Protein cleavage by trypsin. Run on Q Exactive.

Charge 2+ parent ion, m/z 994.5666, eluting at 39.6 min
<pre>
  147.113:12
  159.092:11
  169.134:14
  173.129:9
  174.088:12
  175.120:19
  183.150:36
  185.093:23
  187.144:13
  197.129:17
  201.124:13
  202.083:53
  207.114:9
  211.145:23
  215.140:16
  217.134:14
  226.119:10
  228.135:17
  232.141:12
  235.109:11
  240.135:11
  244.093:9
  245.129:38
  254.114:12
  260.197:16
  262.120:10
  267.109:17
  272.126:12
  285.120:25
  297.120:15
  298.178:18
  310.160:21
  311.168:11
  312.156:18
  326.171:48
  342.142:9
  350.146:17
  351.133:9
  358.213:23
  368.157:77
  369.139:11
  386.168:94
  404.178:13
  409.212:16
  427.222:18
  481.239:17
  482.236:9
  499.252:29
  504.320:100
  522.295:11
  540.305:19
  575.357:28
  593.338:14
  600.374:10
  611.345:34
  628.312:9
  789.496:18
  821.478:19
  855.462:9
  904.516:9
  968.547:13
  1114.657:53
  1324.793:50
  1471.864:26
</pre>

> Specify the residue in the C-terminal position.
Lysine (K).

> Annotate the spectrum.
147.113 y1 | 260.197 y2 | 504.320 y4 | 575.357 y5 | 789.496 y7 | 904.516 y8 | 1114.657 y10 | 1324.793 y12 | 1471.864 y13 | 202.083 b2 | 404.178 b4 | 285.120 b3-H2O | 386.168 b4-H2O | 499.252 b5-H2O | 174.088 a2 | 326.171 PID internal | 358.213 IFP internal | 427.222 PIDT internal | 540.305 PIDTL internal | 611.345 PIDTLA internal

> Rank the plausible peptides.
NSTTIFPIPIDTLAPFIK (almost certain, 99%)

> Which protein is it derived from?
Protein QmcA (NITMOv2_0375, A0A0K2G754), residues 232 to 249.

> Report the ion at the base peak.
What appears at m/z 504.320 is y4, namely the last 4 residues (PFIK), charge 1+.